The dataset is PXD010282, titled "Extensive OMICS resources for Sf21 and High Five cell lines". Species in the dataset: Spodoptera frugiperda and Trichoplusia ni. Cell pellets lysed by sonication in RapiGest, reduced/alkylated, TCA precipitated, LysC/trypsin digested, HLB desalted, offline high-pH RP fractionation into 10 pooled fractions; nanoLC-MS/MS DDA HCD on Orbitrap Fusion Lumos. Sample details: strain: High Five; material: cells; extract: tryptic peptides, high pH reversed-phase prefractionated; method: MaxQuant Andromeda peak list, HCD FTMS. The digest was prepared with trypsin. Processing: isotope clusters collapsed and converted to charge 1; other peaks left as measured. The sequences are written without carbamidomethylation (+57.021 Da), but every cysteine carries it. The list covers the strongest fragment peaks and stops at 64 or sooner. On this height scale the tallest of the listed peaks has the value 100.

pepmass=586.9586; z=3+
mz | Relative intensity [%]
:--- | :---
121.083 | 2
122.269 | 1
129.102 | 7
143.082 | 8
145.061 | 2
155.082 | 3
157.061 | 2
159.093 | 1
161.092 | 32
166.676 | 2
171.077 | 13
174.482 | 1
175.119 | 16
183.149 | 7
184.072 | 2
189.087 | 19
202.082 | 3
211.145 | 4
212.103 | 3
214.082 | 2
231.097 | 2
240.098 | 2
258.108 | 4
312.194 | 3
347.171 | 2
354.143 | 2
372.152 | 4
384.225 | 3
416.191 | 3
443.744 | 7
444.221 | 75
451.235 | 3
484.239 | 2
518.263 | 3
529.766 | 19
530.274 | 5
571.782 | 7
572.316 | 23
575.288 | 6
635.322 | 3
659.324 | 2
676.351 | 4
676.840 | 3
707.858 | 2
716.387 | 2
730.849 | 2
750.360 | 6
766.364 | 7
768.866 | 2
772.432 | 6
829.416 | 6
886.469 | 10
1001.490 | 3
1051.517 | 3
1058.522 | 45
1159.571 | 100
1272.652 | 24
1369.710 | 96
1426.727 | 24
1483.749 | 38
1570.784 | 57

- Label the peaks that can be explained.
  int(SG) 145.061 | int(GP) 155.082 | a_2+ 161.092 | b_2-H2O+ 171.077 | y_1+ 175.119 | int(PL-CO) 183.149 | int(NS-H2O) 184.072 | b_2+ 189.087 | int(NS) 202.082 | int(PL) 211.145 | int(GGP) 212.103 | b_3-H2O+ 258.108 | int(PLT) 312.194 | y_3+ 347.171 | b_5-H2O+ 372.152 | y_8++ 443.744 | y_4+ 444.221 | int(PLTGD) 484.239 | y_10++ 529.766 | y_11-NH3++ 571.782 | y_5+ 572.316 | y_13-H2O++ 676.351 | y_13-NH3++ 676.840 | y_7+ 772.432 | y_17++ 829.416 | y_8+ 886.469 | y_10+ 1058.522 | y_11+ 1159.571 | y_12+ 1272.652 | y_13+ 1369.710 | y_14+ 1426.727 | y_15+ 1483.749 | y_16+ 1570.784

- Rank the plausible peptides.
  TSSGGPLTGDNSIKPGDR (99%)